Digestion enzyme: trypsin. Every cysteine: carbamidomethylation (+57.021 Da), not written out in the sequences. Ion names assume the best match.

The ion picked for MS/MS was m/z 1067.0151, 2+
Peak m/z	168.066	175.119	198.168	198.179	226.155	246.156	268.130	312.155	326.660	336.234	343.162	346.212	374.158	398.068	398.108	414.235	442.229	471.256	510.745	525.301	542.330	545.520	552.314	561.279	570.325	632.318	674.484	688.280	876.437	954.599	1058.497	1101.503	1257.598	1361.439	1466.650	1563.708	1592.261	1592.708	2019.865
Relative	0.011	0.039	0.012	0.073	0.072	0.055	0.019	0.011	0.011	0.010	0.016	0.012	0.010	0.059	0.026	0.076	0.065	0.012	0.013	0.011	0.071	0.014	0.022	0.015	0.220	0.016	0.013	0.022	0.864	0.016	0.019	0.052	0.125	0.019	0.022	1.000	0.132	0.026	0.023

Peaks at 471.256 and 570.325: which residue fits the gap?
Gap of 99.069 observed, consistent with residue mass 99.068 for valine (V).

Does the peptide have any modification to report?
No.

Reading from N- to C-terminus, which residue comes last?
Arginine, written R.

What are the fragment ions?
175.119 → y1+
246.156 → y2+
561.279 → y4+
632.318 → y5+
876.437 → y7+
1466.650 → y13+
1563.708 → y14+
226.155 → b2+
414.235 → b4+
471.256 → b5+
570.325 → b6+
1257.598 → b13+
552.314 → b6-H2O+
542.330 → a6+
1058.497 → p-NH3++
343.162 → internal PSTG
442.229 → internal PSTGV

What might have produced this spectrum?
KPSTGVPTGTSEDPFAWEAR (confident)

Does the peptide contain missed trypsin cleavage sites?
Zero missed sites.

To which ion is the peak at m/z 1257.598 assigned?
At m/z 1257.598 the ion is b13+, which denotes the first 13 residues (KPSTGVPTGTSED), charge 1+.